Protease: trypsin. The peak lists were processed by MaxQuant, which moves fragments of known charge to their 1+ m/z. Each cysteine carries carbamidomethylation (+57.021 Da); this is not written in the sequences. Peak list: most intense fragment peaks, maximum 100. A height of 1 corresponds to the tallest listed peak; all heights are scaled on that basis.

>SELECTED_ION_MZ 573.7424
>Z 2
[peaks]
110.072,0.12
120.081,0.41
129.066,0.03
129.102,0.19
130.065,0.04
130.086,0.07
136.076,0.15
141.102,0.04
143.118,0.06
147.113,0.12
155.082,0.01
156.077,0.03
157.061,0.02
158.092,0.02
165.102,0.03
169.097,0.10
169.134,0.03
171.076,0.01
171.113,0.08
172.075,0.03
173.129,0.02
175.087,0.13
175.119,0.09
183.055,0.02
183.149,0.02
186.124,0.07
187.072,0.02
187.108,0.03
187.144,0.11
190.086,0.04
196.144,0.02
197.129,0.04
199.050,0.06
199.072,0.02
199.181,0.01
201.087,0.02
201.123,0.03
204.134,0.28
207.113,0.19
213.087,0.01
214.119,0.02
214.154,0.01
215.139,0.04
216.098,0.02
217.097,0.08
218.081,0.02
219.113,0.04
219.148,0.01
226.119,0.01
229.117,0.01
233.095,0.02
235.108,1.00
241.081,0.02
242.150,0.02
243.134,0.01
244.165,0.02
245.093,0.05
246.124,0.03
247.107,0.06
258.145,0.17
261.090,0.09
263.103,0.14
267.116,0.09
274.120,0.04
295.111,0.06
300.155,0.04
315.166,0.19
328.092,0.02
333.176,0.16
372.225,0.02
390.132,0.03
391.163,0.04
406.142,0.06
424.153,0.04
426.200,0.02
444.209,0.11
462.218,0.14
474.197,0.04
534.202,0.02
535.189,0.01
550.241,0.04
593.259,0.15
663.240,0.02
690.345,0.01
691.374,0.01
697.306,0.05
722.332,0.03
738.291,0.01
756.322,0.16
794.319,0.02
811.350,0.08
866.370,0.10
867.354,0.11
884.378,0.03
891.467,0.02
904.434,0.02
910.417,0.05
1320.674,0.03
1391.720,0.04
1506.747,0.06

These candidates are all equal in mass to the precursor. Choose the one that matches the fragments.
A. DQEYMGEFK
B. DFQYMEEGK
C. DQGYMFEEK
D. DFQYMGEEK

Option B. A count of matched b and y ions gives 1 for A, 9 for B, 1 for C and 7 for D.

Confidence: 0.99
Fragment annotation: 120.081: imm(F), 129.102: y1-18, 130.086: y1-17, 136.076: imm(Y), 147.113: y1, 186.124: y2-18, 187.072: internal EG, 187.108: y2-17, 204.134: y2, 233.095: internal ME-28, 235.108: a2, 245.093: b2-18, 261.090: internal ME, 263.103: b2, 267.116: internal YM-28, 295.111: internal YM, 315.166: y3-18, 333.176: y3, 390.132: internal MEE, 391.163: b3, 406.142: internal YME-18, 424.153: internal YME, 444.209: y4-18, 462.218: y4, 593.259: y5, 756.322: y6, 866.370: y7-18, 867.354: y7-17, 884.378: y7